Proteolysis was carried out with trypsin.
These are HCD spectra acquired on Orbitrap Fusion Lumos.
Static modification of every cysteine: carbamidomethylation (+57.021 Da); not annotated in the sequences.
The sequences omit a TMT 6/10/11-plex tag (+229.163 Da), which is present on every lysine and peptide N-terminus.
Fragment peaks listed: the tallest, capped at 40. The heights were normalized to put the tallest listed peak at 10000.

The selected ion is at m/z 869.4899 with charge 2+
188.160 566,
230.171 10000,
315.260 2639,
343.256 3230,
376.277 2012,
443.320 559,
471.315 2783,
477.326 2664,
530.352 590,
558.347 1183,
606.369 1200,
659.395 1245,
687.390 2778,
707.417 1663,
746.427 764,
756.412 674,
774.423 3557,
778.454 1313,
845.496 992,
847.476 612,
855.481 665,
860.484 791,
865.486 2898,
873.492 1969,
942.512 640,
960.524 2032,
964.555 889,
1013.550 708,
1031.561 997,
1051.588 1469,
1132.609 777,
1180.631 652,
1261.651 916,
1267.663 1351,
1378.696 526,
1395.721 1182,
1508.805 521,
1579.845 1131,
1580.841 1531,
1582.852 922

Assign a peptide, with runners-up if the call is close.
1. IQSESVSATETK, high, 99%

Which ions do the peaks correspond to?
230.171: tag ion | 774.423: b5 | 343.256: b1 | 865.486: y6 | 471.315: b2 | 687.390: b4 | 477.326: y2 | 315.260: a1 | 960.524: b7 | 376.277: y1 | 873.492: b6 | 707.417: y4 | 1051.588: y8 | 1267.663: y10 | 778.454: y5 | 659.395: a4 | 606.369: y3 | 558.347: b3 | 1395.721: y11 | 1031.561: b8 | 845.496: a6 | 1261.651: b10 | 964.555: y7 | 860.484: precursor-H2O++ | 1132.609: b9 | 746.427: a5 | 1013.550: b8-H2O | 756.412: b5-H2O | 855.481: b6-H2O | 1180.631: y9 | 942.512: b7-H2O | 847.476: y6-H2O | 530.352: a3 | 443.320: a2 | 1378.696: y11-NH3

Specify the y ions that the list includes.
y1, y2, y3, y4, y5, y6, y7, y8, y9, y10 and y11.